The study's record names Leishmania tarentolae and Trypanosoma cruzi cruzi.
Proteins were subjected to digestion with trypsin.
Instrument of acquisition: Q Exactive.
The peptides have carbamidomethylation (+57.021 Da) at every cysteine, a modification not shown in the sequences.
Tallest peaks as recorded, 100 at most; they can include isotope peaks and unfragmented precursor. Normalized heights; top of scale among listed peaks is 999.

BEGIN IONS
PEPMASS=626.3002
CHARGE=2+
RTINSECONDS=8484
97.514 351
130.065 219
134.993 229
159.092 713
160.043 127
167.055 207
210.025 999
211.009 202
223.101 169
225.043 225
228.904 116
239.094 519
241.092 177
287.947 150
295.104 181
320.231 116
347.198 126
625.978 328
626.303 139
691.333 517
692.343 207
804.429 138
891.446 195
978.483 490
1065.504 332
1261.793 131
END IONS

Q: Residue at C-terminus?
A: R (arginine).

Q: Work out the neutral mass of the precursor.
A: Computed: 1250.586 Da. Method: (m/z − 1.00728) × 2.

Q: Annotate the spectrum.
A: 159.092 -> imm. W, 626.303 -> prec 2+, 691.333 -> y5, 692.343 -> y5 iso1, 804.429 -> y6, 891.446 -> y7, 978.483 -> y8, 1065.504 -> y9

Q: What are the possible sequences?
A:
1. WSSSIGCIWR 0.99